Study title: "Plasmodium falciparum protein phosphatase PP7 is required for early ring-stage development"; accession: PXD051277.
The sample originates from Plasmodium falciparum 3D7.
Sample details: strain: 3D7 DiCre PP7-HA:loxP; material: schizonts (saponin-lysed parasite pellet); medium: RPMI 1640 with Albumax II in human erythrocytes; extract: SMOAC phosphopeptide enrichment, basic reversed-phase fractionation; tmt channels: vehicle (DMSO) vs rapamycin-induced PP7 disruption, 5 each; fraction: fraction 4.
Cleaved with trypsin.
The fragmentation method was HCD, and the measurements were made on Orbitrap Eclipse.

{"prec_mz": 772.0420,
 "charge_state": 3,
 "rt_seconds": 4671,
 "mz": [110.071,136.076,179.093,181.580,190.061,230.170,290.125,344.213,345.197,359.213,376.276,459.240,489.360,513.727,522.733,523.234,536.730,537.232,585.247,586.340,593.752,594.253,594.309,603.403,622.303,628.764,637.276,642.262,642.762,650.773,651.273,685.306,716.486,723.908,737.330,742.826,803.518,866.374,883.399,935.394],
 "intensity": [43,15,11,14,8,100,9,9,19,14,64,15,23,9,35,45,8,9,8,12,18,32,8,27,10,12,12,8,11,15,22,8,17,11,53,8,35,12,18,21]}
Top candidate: (tmt)-DNYDES(ph)HNNISLNLK(tmt)
How sure: 99%
Theoretical neutral mass: 2313.1044 Da | Error: -0.1 ppm | Explained intensity: 65% | Bonds covered: 10 of 14 | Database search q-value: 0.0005 | Source protein: Trs120/TRAPPC9 first Ig-like domain-containing protein (PF3D7_0719900, Q8IBQ3) | Species: Plasmodium falciparum | Order not shown by the fragments: S6-I10
Ion assignments:
110.07	immonium H
136.08	immonium Y
230.17	cleaved tag
345.20	b1
376.28	y1
459.24	b2
489.36	y2
536.73	b7-H3PO4^2+
537.23	b7-H3PO4^2+ iso1
593.75	b8-H3PO4^2+
594.31	a3
603.40	y3
622.30	b3
650.77	b9-H3PO4^2+
651.27	b9-H3PO4^2+ iso1
716.49	y4
737.33	b4
803.52	y5
866.37	b5
935.39	b6-H3PO4